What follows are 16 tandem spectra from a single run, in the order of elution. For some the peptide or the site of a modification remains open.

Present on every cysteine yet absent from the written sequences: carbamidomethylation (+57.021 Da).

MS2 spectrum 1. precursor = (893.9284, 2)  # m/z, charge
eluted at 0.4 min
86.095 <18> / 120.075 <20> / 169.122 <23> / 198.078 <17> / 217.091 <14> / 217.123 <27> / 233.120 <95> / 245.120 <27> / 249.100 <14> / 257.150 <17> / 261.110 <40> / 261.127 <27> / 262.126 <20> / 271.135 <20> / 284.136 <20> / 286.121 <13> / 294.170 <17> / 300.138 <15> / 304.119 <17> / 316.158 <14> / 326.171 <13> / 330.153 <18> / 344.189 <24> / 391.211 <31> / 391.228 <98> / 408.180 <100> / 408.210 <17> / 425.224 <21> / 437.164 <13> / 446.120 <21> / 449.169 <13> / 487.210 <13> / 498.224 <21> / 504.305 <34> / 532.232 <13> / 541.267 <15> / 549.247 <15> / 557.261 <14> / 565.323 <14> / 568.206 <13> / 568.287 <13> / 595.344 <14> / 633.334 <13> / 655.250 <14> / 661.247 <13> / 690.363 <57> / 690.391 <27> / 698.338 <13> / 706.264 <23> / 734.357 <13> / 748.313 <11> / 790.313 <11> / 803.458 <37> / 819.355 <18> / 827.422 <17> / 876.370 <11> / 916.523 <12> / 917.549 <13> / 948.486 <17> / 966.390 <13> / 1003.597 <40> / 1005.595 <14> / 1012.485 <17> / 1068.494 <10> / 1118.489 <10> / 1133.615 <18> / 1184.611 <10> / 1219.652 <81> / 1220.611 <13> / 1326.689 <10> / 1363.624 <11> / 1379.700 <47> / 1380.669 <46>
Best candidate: M(+15.99)LFCSESLLGELPFK [0.99]
Error: -14.5 ppm | Matched intensity: 24% | Bonds covered: 8 of 14 | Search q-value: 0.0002
Fragment ions: y3 at 391.228; y6 at 690.391; y7 at 803.458; y9 at 1003.597; y11 at 1219.652; y12 at 1379.700; b2 at 261.127; b5 at 655.250; b8-H2O at 966.390; imm. L/I at 86.095

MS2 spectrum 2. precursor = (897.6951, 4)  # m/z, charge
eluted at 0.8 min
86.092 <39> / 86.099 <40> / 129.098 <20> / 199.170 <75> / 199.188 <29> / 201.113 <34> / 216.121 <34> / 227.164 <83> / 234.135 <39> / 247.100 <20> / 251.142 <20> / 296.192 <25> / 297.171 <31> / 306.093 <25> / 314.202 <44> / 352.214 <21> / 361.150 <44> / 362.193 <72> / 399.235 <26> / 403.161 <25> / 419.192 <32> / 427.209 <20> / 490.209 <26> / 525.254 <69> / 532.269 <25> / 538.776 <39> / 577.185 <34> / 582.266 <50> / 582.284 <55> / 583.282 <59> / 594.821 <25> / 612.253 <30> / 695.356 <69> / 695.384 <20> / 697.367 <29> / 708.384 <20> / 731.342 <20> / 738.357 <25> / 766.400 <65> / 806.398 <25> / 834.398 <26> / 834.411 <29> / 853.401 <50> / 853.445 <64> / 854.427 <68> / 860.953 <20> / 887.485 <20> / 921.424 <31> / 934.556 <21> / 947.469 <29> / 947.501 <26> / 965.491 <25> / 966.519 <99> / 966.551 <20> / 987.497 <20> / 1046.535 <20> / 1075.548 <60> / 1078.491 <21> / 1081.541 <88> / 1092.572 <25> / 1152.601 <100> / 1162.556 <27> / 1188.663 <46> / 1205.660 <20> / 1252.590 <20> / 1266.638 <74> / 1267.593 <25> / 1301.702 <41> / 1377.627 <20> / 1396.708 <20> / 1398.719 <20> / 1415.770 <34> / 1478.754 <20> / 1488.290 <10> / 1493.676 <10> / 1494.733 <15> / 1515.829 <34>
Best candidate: IISMSPPSSGGTHLIQILNVM(+15.99)ENADLSALGYGASK [0.90]
Error: -13.9 ppm | Matched intensity: 36% | Bonds covered: 12 of 34 | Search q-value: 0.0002
Fragment ions: y5 at 525.254; y6 at 582.284; y7 at 695.384; y8 at 766.400; y9 at 853.445; y10 at 966.519; y11 at 1081.541; y12 at 1152.601; y13 at 1266.638; b3 at 314.202; b13 at 1252.590; b15 at 1478.754; y11-H2O++ at 532.269; y20-H2O++ at 1046.535; b3-H2O at 296.192; b7-H2O at 708.384; b19-NH3++ at 965.491; b29-H2O++ at 1494.733; int(NVM(+15.99)) at 361.150; int(SMSP) at 403.161; int(ISMS) at 419.192; imm. L/I at 86.099

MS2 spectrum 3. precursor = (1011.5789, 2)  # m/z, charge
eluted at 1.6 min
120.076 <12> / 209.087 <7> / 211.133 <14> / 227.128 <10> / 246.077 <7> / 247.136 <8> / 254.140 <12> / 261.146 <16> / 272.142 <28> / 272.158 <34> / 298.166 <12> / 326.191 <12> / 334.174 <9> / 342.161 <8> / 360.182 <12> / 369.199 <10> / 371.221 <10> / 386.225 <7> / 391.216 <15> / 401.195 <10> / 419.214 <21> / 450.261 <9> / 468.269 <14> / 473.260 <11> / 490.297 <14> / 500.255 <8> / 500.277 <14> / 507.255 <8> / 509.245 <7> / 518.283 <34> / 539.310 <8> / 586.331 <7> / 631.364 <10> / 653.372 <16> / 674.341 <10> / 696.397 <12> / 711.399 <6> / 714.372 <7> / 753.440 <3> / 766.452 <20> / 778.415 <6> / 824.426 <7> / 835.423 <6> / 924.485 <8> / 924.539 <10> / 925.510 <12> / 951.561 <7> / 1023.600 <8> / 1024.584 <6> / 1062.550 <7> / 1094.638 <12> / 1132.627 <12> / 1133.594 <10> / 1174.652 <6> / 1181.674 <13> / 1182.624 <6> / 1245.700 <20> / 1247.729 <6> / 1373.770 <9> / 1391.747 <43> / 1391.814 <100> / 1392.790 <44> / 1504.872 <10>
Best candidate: SALFVLPLSAVSALNAHALK [0.90]
Error: -11.9 ppm | Matched intensity: 31% | Bonds covered: 9 of 19 | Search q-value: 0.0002
Fragment ions: y6 at 653.372; y7 at 766.452; y9 at 924.539; y10 at 1023.600; y11 at 1094.638; y12 at 1181.674; y14 at 1391.814; y14++ at 696.397; y15 at 1504.872; b3 at 272.158; y11-NH3++ at 539.310; y14-H2O at 1373.770; b5-H2O at 500.277

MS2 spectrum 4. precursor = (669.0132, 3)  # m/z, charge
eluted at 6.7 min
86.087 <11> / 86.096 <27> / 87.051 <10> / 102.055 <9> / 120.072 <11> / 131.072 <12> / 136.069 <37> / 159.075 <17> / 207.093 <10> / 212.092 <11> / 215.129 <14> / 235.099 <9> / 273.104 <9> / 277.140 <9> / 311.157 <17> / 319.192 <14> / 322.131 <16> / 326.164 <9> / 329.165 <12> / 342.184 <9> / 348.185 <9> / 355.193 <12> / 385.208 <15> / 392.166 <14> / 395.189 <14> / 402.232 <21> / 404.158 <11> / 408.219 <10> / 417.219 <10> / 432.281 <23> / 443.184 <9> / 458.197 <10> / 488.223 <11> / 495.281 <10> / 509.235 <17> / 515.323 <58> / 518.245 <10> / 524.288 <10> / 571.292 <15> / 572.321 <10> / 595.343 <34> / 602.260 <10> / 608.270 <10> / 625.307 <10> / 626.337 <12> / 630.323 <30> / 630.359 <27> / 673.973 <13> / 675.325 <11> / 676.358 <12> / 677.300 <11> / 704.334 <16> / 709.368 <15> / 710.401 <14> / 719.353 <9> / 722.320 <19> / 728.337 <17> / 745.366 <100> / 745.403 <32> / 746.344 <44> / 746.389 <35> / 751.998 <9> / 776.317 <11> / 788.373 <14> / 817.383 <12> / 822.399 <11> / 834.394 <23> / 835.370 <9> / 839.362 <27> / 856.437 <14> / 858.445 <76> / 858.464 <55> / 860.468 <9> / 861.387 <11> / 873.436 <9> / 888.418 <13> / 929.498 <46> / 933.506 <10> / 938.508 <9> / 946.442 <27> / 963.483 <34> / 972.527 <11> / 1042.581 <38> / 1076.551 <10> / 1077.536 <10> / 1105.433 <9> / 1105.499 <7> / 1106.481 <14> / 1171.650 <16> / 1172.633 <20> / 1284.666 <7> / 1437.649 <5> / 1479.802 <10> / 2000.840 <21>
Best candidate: STYALNALELALNDLDLR [0.60]; another sequence or form [0.40]
Fragment ions: y6 at 745.366; y7 at 858.464; y8 at 929.498; y9 at 1042.581; y10 at 1171.650; b9 at 963.483; b10 at 1076.551; b7-NH3 at 704.334; b9-NH3 at 946.442; imm. L/I at 86.096; imm. E at 102.055

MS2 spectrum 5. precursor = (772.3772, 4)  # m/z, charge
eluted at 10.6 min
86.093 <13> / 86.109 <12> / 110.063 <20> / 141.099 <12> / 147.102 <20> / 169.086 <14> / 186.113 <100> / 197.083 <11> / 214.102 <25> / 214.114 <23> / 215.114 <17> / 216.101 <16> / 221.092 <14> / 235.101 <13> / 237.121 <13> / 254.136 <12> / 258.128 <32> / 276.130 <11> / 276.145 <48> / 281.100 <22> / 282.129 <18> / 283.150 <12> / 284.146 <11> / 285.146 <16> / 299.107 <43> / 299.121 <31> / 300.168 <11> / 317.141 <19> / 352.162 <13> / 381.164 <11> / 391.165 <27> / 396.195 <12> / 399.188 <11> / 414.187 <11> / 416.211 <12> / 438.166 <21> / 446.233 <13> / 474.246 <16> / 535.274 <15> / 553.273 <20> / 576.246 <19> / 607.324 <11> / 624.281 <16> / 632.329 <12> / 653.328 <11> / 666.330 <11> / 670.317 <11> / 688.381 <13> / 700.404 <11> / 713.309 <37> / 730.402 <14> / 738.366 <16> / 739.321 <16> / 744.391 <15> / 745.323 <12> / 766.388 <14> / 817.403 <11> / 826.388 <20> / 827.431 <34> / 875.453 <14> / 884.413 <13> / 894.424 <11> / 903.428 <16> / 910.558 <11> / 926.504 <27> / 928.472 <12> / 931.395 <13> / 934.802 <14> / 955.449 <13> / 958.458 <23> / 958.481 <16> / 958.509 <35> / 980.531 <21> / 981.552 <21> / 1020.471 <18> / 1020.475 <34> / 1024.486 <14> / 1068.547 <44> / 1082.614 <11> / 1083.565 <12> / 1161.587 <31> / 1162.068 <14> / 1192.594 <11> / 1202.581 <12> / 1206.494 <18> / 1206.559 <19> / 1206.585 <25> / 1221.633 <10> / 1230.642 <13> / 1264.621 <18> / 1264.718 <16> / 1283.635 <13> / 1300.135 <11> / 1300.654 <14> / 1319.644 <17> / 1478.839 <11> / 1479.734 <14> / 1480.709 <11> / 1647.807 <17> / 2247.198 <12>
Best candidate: unknown

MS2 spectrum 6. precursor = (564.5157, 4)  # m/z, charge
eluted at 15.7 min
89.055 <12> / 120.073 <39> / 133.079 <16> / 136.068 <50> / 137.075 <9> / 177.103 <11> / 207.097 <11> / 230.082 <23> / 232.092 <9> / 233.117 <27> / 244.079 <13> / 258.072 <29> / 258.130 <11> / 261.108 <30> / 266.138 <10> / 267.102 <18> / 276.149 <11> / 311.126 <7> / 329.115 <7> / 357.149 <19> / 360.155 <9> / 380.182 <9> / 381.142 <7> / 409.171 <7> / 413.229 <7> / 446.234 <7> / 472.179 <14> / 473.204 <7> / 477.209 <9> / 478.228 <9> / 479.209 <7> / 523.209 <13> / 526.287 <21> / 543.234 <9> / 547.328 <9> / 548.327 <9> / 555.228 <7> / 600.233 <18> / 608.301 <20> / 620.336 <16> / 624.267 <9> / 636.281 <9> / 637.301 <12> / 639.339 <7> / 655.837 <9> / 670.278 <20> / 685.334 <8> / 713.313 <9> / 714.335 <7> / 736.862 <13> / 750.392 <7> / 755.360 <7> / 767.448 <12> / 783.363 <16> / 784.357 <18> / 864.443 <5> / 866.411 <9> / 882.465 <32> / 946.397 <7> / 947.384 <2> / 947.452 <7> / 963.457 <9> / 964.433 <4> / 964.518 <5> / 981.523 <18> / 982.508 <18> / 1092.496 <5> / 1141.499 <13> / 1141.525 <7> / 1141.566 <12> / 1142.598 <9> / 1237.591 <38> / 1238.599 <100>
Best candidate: FDIPYFYAPCVDQILHEK [0.90]
Error: -19.1 ppm | Matched intensity: 21% | Bonds covered: 6 of 17 | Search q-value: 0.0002
Fragment ions: y6 at 767.448; y7 at 882.465; y8 at 981.523; y9 at 1141.566; y10 at 1238.599; y12++ at 736.862; b6 at 783.363; y7-H2O at 864.443; y8-NH3 at 964.518

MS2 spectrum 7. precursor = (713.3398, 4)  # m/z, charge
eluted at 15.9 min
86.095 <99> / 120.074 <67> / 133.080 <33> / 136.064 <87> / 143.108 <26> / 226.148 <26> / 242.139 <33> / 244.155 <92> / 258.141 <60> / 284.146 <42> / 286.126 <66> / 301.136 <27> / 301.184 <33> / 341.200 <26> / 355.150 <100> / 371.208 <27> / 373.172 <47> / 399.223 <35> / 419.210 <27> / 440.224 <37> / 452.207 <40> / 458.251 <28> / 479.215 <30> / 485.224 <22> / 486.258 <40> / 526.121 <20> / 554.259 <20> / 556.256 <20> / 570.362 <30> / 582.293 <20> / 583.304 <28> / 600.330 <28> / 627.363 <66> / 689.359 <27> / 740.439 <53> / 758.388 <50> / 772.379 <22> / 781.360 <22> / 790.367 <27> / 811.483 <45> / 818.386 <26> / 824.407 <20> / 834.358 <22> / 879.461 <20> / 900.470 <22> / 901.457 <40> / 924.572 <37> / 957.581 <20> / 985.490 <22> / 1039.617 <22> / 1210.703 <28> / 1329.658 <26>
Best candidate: no confident match

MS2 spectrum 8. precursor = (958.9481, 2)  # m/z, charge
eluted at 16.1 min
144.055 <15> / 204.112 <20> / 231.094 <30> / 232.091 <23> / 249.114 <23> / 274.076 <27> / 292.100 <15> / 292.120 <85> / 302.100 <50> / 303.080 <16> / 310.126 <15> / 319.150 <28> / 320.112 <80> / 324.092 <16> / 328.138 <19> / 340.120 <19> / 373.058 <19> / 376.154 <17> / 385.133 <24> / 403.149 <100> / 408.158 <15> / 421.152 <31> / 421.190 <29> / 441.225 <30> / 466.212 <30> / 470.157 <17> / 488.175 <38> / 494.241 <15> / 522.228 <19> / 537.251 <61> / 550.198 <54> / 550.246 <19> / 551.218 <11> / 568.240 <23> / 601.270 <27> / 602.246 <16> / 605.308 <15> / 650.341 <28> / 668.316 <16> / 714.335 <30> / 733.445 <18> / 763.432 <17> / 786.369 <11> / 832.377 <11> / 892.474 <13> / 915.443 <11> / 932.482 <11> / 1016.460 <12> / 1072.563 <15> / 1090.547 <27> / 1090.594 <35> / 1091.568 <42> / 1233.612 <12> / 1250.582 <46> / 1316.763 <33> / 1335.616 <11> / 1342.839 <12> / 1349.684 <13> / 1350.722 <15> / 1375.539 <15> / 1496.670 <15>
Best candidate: DDNPQEPKTEIIENFK [0.60]; another sequence or form [0.40]
Fragment ions: y5 at 650.341; y6 at 763.432; y7 at 892.474

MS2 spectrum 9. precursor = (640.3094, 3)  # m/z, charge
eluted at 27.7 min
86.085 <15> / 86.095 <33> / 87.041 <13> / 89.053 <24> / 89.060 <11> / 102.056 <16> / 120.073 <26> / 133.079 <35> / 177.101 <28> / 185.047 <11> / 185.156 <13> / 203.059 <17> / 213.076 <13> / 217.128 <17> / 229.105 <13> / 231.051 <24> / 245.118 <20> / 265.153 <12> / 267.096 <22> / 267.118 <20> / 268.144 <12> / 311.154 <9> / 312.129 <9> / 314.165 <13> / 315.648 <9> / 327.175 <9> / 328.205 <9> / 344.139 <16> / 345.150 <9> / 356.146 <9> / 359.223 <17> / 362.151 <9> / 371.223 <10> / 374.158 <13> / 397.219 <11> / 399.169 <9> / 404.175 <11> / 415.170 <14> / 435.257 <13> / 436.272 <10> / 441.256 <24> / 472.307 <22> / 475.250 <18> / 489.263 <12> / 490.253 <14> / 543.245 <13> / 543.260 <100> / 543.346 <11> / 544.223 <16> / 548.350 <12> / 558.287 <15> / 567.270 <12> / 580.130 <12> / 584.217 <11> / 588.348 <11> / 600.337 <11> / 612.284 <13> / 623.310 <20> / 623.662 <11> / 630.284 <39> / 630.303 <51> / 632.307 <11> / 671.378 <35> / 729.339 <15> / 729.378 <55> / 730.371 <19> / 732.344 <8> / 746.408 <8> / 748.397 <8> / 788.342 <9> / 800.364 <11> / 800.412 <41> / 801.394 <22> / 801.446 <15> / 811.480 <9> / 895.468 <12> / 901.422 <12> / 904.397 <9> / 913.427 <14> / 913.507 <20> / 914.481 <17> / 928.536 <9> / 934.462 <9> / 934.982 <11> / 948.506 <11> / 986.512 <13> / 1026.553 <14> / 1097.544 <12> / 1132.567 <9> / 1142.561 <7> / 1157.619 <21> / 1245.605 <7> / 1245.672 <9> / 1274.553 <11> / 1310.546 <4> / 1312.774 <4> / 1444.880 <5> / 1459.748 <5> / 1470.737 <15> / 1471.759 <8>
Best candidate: unidentified

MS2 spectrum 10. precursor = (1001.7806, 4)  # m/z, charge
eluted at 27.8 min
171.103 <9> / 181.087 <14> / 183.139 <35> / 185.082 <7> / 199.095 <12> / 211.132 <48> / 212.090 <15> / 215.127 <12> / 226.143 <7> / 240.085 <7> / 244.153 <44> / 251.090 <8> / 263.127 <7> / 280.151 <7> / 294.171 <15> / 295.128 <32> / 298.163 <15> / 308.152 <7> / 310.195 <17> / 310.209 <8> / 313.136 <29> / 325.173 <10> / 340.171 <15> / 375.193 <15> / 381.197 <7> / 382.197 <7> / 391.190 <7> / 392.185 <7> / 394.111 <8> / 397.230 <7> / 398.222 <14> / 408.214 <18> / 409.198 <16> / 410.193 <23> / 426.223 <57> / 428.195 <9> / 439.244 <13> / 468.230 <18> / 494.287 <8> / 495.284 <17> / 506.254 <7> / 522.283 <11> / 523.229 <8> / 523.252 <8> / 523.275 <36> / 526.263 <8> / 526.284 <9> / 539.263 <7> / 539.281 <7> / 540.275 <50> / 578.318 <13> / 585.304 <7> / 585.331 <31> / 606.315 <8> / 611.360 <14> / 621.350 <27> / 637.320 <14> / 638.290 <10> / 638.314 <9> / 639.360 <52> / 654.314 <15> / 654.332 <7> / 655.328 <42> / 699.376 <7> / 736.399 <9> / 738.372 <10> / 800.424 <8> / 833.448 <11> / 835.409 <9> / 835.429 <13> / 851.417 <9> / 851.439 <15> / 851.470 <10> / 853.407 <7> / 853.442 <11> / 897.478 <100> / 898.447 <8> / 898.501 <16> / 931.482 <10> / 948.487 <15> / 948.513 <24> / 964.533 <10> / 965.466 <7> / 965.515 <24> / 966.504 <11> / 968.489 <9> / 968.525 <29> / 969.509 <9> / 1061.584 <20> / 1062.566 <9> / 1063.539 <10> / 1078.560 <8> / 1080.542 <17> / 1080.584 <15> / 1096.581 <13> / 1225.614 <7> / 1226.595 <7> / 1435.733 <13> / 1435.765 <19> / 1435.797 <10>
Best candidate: ELSPLVPATGTLNPTLNPTLNPTLNPLEQAPTNPLMPK [0.60]; another sequence or form [0.40]
Fragment ions: y5 at 585.331; y6 at 699.376; y7 at 800.424; y8 at 897.478; y9 at 968.525; y10 at 1096.581; y11 at 1225.614; y13 at 1435.765; b6 at 639.360; b10 at 965.515; y10-H2O at 1078.560; y10-NH3++ at 540.275; b4-H2O at 409.198; b5-H2O at 522.283; b6-H2O at 621.350; int(PLV) at 310.209; int(PLEQA) at 539.281

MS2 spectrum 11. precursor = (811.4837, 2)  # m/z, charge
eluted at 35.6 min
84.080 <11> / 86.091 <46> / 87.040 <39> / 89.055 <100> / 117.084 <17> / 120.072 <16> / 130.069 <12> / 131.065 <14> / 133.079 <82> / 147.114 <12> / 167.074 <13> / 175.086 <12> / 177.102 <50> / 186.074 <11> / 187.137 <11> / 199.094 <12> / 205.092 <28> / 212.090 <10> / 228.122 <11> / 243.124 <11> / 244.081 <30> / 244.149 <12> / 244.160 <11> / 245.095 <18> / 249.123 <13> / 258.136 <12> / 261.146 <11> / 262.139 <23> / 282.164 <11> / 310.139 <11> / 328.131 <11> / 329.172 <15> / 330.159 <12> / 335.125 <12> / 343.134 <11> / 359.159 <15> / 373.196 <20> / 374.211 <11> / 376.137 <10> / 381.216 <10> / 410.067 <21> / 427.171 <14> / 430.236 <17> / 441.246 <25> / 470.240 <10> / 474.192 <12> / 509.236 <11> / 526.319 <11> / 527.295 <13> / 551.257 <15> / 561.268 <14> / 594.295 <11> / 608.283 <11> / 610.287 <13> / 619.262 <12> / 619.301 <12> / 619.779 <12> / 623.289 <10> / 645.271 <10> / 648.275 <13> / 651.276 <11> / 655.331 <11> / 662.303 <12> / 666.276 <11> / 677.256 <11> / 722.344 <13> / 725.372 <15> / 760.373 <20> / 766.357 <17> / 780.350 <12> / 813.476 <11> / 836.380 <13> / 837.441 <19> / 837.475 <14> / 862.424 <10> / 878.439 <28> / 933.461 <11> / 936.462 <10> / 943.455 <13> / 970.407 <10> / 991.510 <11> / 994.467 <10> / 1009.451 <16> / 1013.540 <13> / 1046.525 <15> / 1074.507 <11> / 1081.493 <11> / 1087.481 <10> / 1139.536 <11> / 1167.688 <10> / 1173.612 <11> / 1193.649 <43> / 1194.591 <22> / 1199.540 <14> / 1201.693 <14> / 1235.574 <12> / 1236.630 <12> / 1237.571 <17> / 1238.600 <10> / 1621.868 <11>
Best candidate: no reliable match

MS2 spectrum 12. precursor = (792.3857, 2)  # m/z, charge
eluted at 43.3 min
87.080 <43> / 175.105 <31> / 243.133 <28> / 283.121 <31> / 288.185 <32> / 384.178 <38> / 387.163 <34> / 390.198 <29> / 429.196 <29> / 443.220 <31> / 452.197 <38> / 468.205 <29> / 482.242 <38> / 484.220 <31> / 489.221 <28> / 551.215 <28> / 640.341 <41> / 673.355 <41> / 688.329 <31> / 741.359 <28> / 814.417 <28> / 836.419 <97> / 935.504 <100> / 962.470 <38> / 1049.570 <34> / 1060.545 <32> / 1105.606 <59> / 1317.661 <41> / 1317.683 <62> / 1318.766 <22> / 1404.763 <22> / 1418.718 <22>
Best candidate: no peptide assigned

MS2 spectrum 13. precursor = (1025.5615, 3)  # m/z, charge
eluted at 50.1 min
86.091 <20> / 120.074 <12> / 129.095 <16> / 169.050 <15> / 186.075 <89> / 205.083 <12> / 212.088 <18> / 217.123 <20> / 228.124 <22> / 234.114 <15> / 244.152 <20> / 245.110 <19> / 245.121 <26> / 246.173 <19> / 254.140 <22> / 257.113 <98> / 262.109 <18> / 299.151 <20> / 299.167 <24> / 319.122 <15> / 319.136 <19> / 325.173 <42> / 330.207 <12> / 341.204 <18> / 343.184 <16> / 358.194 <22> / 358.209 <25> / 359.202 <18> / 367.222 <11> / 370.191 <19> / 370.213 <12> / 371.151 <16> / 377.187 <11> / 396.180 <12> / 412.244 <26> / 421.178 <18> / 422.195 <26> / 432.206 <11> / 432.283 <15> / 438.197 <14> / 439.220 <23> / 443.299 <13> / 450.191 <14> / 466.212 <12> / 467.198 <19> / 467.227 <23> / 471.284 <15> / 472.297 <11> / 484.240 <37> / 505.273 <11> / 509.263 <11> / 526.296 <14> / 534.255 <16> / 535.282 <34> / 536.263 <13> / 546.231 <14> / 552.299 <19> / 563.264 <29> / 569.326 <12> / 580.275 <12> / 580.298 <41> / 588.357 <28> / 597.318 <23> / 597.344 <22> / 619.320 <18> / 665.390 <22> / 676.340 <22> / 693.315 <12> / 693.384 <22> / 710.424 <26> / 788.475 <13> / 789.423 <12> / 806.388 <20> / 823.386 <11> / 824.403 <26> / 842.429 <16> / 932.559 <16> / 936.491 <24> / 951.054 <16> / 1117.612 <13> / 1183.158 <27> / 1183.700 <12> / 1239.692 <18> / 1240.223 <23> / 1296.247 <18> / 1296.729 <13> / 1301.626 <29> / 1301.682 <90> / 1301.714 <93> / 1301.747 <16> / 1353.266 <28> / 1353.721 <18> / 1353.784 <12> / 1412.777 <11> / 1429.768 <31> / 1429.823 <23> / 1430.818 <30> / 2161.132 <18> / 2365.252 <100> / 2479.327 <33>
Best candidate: ANALNLIGFNFPFIIKPSNAGSSLGVSVVK [0.90]
Error: -11.0 ppm | Matched intensity: 25% | Bonds covered: 10 of 29 | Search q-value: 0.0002
Fragment ions: y4 at 432.283; y8 at 788.475; y10 at 932.559; y12 at 1117.612; y14 at 1301.714; y15 at 1429.823; y23 at 2365.252; y23++ at 1183.158; y24++ at 1239.692; y25++ at 1296.247; y26++ at 1353.266; b4 at 370.213; b6 at 597.344; b7 at 710.424; y15-NH3 at 1412.777; b5-NH3 at 467.227; b6-NH3 at 580.298; b7-NH3 at 693.384; int(GFNF) at 466.212; y15 iso1 at 1430.818

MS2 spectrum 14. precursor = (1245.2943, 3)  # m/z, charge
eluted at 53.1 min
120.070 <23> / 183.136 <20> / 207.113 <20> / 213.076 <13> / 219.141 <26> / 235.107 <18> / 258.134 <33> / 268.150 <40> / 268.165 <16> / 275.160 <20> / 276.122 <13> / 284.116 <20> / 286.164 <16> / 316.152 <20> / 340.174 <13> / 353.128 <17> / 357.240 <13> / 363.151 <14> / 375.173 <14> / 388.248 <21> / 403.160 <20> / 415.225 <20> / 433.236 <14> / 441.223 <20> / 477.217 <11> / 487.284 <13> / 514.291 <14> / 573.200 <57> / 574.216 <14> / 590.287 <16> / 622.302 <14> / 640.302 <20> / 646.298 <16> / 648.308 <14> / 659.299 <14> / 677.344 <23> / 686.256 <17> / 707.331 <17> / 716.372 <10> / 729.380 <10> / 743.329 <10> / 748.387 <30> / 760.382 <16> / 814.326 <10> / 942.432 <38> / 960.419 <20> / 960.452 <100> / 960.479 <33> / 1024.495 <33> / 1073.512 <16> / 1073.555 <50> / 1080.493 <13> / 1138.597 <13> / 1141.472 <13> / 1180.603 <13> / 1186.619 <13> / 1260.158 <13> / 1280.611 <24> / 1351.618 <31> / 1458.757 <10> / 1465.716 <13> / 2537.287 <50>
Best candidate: VSVVFQSFGFVPIETPHLEYAEALLPDASSDIQK [0.60]; another sequence or form [0.40]
Fragment ions: y6 at 677.344; y7 at 748.387; y9 at 960.452; y10 at 1073.555; y11 at 1186.619; y14++ at 729.380; y23 at 2537.287; y23-H2O++ at 1260.158; b3-H2O at 268.165; b11-NH3 at 1180.603; int(SDI) at 316.152

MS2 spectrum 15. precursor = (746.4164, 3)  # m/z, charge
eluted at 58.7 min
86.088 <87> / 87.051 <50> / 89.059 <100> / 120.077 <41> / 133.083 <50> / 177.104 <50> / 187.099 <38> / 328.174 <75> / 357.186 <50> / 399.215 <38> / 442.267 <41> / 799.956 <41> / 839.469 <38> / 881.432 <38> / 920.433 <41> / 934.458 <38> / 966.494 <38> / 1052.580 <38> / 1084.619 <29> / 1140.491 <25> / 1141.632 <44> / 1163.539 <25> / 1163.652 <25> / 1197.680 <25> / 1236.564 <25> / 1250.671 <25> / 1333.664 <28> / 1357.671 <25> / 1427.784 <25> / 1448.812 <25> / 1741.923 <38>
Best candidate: unknown

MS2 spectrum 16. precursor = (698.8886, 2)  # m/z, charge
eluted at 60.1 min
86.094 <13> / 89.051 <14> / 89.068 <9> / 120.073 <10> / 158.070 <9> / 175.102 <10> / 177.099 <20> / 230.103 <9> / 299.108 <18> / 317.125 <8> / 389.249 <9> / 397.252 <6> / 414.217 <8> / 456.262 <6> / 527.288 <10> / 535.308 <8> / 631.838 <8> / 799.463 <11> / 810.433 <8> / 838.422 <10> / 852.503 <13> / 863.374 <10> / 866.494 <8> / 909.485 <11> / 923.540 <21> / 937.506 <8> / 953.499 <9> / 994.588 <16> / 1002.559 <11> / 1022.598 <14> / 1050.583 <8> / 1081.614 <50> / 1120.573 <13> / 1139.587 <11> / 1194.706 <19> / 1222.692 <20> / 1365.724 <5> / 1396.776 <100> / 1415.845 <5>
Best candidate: unassigned

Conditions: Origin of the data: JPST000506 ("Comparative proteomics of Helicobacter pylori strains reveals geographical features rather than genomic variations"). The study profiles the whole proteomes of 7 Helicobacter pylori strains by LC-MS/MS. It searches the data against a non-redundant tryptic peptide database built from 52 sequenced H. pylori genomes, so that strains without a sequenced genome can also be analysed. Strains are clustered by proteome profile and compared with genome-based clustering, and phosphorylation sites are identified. Conditions of this sample: organism: Helicobacter pylori. Protease for the digest: trypsin.